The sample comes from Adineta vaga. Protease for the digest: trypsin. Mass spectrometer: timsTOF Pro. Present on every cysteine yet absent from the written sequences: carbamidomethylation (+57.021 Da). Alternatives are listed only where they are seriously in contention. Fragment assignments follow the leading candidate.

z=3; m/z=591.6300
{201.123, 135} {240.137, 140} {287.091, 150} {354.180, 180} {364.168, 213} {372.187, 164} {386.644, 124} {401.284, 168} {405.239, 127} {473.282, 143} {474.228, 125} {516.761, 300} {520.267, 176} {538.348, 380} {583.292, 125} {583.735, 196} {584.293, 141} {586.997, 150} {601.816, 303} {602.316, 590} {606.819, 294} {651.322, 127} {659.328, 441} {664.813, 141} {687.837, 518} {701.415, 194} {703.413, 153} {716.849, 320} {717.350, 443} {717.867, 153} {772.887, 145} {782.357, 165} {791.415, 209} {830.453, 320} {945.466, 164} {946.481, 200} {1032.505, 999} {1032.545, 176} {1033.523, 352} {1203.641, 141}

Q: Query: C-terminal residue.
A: R, arginine.

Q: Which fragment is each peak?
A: 401.28 (y3 +IIR), 538.35 (y4 +H), 701.42 (y5 +Y), 830.45 (y6 +E), 945.47 (y7 +D), 1032.51 (y8 +S), 516.76 (y8²⁺), 601.82 (y10²⁺ +GI), 659.33 (y11²⁺ +N(deam)), 687.84 (y12²⁺ +G), 772.89 (y14²⁺ +LG), 201.12 (a2)

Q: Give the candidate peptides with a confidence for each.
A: DILGGN(deam)GISDEYHIIR
Chance of being right: 0.98